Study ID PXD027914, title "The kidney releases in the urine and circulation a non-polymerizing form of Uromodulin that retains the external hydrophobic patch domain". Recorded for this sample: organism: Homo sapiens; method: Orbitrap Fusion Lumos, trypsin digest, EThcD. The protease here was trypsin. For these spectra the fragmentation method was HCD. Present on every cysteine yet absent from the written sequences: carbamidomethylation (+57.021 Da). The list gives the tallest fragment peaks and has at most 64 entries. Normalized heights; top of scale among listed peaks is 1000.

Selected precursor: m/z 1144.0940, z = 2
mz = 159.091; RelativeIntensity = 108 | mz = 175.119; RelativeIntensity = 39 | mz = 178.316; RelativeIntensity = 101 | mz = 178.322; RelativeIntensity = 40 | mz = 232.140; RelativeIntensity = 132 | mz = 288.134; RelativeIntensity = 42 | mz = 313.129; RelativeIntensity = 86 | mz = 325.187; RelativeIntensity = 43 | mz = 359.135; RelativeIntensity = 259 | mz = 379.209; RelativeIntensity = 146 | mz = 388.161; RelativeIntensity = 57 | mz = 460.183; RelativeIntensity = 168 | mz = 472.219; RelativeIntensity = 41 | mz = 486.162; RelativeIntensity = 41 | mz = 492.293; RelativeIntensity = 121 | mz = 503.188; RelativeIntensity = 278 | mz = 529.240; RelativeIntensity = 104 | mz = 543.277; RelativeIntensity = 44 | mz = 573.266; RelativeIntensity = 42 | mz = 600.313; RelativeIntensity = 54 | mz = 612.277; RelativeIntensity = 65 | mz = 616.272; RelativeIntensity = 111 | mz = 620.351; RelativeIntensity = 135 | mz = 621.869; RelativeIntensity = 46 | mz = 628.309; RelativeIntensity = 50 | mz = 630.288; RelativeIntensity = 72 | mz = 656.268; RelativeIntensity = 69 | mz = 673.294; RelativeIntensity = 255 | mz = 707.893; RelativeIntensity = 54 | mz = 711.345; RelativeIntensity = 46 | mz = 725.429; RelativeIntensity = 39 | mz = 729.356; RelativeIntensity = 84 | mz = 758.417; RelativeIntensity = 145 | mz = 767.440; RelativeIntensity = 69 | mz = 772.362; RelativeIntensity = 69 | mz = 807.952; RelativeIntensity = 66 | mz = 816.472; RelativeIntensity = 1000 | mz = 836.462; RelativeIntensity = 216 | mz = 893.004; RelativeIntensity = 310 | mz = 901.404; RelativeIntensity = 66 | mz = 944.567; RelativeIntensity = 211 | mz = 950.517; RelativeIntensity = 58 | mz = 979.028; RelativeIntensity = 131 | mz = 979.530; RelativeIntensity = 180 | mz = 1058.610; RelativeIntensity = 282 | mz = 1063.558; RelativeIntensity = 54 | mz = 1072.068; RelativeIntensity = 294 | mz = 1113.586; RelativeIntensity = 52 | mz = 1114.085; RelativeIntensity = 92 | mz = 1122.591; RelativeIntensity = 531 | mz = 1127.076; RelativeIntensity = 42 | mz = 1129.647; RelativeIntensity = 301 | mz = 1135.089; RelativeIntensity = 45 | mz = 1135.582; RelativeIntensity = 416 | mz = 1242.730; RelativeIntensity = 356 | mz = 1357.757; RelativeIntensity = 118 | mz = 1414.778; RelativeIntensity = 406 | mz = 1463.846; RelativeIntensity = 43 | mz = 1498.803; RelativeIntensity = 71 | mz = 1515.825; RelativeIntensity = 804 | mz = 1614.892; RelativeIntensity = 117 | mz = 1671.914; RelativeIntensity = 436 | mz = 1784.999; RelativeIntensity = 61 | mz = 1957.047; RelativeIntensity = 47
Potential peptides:
- [+43.0058]-TWGDLGVTGDLANKPVQLFGR (confidence 75%)
Matched peaks:
- Imm-W, 159.091
- y1+, 175.119
- y2+, 232.140
- b2-H2O+, 313.129
- internal PVQ, 325.187
- internal WGD, 359.135
- y3+, 379.209
- b3+, 388.161
- internal WGDL, 472.219
- y4+, 492.293
- b4+, 503.188
- b5+, 616.272
- y5+, 620.351
- y11++, 621.869
- b6+, 673.294
- y13++, 707.893
- y14++, 758.417
- b7+, 772.362
- y15++, 807.952
- y7+, 816.472
- y16++, 836.462
- y17++, 893.004
- y8+, 944.567
- y18++, 950.517
- y19++, 979.028
- y19++ iso1, 979.530
- y9+, 1058.610
- y20-NH3++, 1063.558
- y20++, 1072.068
- y10+, 1129.647
- precursor-H2O++, 1135.089
- precursor-NH3++, 1135.582
- y11+, 1242.730
- y12+, 1357.757
- y13+, 1414.778
- y14-NH3+, 1498.803
- y14+, 1515.825
- y15+, 1614.892
- y16+, 1671.914
- y17+, 1784.999
- y19+, 1957.047